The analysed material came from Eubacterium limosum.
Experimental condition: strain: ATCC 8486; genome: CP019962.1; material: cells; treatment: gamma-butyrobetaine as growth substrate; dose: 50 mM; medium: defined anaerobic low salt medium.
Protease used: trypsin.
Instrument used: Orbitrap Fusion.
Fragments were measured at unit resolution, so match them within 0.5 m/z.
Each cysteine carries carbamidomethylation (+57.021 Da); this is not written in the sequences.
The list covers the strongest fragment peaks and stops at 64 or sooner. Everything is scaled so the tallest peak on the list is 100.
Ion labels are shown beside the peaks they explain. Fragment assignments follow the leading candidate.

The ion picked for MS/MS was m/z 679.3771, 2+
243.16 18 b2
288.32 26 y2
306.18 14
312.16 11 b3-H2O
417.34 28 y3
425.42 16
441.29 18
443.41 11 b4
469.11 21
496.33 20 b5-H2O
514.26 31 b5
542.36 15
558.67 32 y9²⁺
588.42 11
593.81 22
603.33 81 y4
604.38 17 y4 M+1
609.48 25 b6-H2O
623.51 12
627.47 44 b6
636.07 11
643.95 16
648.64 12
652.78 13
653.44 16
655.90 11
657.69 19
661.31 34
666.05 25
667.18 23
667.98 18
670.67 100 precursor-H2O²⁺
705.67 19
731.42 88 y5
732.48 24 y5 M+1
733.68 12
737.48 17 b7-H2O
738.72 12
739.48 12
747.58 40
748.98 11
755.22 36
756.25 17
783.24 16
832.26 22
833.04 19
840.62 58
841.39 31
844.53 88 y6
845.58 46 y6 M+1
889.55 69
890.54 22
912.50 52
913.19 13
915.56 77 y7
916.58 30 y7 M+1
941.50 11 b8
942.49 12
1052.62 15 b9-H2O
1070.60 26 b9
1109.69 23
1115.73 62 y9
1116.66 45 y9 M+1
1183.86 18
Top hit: IESLAIQWELR (99%)
Modified residues: none
Calculated mass: 1356.7402 Da
Precursor mass error: -0.4 ppm
Share of listed intensity explained: 54%
Bonds covered: 7 of 10
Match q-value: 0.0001
Precursor neutral mass: 1356.740 Da